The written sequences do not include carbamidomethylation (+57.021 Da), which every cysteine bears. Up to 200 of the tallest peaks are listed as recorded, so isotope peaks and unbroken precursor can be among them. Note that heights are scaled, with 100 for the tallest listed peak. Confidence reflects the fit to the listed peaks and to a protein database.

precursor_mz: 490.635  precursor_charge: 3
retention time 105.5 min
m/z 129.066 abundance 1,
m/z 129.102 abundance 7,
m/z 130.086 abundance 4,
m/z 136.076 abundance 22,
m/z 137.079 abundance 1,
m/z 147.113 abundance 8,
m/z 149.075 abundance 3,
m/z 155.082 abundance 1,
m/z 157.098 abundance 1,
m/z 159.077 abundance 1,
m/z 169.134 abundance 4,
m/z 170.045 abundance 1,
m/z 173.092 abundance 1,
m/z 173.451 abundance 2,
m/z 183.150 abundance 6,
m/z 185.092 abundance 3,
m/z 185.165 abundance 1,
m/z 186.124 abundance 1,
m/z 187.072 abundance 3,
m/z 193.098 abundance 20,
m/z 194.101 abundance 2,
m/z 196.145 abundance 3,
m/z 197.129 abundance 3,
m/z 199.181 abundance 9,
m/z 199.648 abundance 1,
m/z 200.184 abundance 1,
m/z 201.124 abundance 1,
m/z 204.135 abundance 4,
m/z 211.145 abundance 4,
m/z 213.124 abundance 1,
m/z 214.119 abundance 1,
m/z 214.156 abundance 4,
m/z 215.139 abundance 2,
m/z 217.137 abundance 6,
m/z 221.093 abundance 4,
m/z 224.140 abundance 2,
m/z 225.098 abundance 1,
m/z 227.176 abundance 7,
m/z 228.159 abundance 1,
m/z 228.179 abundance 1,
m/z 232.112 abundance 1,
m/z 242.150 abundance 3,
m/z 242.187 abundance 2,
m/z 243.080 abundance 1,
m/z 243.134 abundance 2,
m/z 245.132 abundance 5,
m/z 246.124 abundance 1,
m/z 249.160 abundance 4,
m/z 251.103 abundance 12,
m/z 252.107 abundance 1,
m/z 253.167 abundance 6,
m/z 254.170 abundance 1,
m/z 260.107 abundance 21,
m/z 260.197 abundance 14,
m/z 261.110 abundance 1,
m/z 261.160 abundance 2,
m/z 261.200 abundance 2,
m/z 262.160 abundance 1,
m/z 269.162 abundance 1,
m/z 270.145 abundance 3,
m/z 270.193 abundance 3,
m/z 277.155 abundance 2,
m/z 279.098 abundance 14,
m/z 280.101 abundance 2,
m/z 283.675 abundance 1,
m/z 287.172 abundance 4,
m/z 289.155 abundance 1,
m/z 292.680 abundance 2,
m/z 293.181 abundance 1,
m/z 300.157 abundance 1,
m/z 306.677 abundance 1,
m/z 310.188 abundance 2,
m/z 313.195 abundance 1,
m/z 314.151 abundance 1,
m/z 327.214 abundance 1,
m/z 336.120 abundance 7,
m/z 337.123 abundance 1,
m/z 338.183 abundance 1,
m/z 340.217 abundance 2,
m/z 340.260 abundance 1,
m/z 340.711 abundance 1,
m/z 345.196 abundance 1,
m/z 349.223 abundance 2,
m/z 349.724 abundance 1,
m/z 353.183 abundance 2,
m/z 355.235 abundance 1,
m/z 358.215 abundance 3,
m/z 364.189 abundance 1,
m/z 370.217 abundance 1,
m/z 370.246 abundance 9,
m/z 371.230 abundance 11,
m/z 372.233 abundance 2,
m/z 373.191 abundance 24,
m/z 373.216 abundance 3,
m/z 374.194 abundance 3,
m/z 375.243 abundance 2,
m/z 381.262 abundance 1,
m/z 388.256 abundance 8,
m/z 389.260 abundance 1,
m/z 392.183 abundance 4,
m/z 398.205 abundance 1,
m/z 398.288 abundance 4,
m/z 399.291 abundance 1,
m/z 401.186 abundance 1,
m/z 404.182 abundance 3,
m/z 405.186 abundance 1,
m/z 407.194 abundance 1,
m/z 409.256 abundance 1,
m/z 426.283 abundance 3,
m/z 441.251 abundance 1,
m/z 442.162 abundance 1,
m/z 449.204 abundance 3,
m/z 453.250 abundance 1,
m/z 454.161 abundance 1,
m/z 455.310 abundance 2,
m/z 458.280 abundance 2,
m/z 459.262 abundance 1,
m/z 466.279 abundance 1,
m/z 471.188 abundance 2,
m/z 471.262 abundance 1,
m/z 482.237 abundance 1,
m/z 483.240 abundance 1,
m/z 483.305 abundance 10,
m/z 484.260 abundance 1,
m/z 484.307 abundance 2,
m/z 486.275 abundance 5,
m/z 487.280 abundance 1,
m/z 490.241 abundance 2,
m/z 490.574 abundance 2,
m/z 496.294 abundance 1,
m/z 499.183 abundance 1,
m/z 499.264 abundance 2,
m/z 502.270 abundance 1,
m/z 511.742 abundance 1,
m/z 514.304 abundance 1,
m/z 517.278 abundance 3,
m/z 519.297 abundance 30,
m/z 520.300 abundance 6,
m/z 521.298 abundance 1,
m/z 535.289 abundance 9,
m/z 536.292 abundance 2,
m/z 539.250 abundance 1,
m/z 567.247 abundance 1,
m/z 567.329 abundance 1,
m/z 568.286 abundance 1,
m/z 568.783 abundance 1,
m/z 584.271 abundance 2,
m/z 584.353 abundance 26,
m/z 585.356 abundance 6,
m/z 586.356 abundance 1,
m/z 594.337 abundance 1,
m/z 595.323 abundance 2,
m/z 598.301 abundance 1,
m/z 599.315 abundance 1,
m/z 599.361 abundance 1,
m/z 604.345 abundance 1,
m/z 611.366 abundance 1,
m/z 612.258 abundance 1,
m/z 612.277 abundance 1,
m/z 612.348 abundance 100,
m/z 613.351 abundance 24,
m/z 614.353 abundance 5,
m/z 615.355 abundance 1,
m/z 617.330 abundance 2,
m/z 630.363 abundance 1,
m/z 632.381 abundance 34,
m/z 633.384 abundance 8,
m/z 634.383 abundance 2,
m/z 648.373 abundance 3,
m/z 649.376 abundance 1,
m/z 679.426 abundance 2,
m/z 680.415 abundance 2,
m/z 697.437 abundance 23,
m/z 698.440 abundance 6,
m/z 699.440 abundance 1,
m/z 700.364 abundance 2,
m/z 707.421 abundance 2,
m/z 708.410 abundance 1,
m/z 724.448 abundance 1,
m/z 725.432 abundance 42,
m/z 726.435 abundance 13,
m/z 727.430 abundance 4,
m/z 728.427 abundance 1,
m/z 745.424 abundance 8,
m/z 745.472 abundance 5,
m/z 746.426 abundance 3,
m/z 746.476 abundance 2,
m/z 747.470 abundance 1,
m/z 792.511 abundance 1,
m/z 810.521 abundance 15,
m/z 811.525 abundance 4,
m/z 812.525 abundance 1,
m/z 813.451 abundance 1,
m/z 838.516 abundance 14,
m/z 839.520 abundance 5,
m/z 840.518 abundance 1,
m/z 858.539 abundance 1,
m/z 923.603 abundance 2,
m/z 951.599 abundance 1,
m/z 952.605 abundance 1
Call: IRGVGELLLMQIK
Estimated probability: 0.99
Also possible: none
Modified residues: none; Formula: C66H120N18O17S; Intensity explained: 69%; Bond coverage: 11 of 12; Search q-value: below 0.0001; Protein match: DNA-directed RNA polymerase subunit beta (rpoB, Q8RHI6); Protein positions: 411-423; Species: Fusobacterium nucleatum; Neutral mass: 1468.883 Da; Order taken from the database: I1-R2
Ions assigned: 147.113 y1; 260.197 y2; 388.256 y3; 519.297 y4; 632.381 y5; 745.472 y6; 270.193 b2; 327.214 b3; 426.283 b4; 483.305 b5; 612.348 b6; 306.677 b6^2+; 725.432 b7; 838.516 b8; 951.599 b9; 129.102 y1-H2O; 130.086 y1-NH3; 242.187 y2-H2O; 370.246 y3-H2O; 371.230 y3-NH3; 502.270 y4-NH3; 253.167 b2-NH3; 310.188 b3-NH3; 409.256 b4-NH3; 466.279 b5-NH3; 594.337 b6-H2O; 595.323 b6-NH3; 707.421 b7-H2O; 708.410 b7-NH3; 398.288 a4; 455.310 a5; 584.353 a6; 697.437 a7; 810.521 a8; 923.603 a9; 157.098 int GV; 159.077 int GE-CO; 187.072 int GE; 199.181 int LL-CO; 214.119 int GVG; 214.156 int QI-CO; 215.139 int EL-CO; 217.137 int LM-CO; 227.176 int LL; 232.112 int MQ-CO; 242.150 int QI; 243.134 int EL; 245.132 int LM; 260.107 int MQ; 300.157 int GEL; 340.260 int LLL; 358.215 int LLM; 373.191 int LMQ; 486.275 int LLMQ; 200.184 int LL-CO 13C; 228.179 int LL 13C; 254.170 b2-NH3 13C; 261.110 int MQ 13C; 261.200 y2 13C; 372.233 y3-NH3 13C; 374.194 int LMQ 13C; 389.260 y3 13C; 399.291 a4 13C; 484.307 b5 13C; 487.280 int LLMQ 13C; 520.300 y4 13C; 521.298 y4 13C2; 585.356 a6 13C; 586.356 a6 13C2; 613.351 b6 13C; 614.353 b6 13C2; 615.355 b6 13C3; 633.384 y5 13C; 634.383 y5 13C2; 698.440 a7 13C; 699.440 a7 13C2; 726.435 b7 13C; 746.476 y6 13C; 811.525 a8 13C; 812.525 a8 13C2; 839.520 b8 13C; 840.518 b8 13C2; 952.605 b9 13C

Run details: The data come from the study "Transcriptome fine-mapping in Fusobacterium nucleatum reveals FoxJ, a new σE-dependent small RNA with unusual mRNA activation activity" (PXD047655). Sample from Fusobacterium nucleatum subsp. nucleatum ATCC 23726. Protease used: trypsin. Spectra were recorded on Orbitrap Fusion using HCD fragmentation.